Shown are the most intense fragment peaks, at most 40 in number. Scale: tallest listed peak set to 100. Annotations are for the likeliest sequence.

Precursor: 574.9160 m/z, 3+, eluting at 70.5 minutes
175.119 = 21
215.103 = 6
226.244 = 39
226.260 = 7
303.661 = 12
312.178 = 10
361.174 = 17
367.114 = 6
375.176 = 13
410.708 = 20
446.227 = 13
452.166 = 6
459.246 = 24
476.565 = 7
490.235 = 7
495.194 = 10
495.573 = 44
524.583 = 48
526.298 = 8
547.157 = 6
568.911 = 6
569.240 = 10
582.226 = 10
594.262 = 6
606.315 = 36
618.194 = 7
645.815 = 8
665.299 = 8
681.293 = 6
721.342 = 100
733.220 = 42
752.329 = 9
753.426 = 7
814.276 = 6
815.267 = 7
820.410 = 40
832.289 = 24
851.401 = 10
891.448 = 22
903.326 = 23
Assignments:
- 175.119: y1+
- 215.103: internal-DV
- 303.661: y4++
- 312.178: y2+
- 361.174: y5++
- 367.114: b7++
- 410.708: y6++
- 446.227: y7++
- 452.166: b9++
- 459.246: y3+
- 476.565: y12+++
- 495.573: y13+++
- 524.583: y14+++
- 547.157: b5+
- 568.911: precursor-H2O+++
- 569.240: precursor-NH3+++
- 606.315: y4+
- 618.194: b6+
- 645.815: y11++
- 721.342: y5+
- 733.220: b7+
- 814.276: b8-H2O+
- 815.267: b8-NH3+
- 820.410: y6+
- 832.289: b8+
- 891.448: y7+
- 903.326: b9+
Call: C(triox)SGHNADVAVDFFHR [85%]
PTMs: trioxidation on C1
Chemical formula: C72H103N23O25S
Monoisotopic mass: 1721.7216 Da
Precursor error: +2.6 ppm
Bonds covered: 14 of 14
Residues the ladder does not order: none

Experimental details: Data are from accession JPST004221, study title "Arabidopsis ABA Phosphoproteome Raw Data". Sample source (organism): Arabidopsis thaliana. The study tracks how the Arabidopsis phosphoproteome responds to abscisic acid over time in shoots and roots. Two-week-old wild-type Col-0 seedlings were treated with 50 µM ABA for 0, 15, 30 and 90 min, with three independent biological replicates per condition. Sample details: strain: Col-0; genotype: wild type; material: root; treatment: abscisic acid (ABA); dose: 50 µM; time: 0 min; extract: phosphopeptide enrichment (HAMMOC). Digest: trypsin. Instrument: Q Exactive, HCD.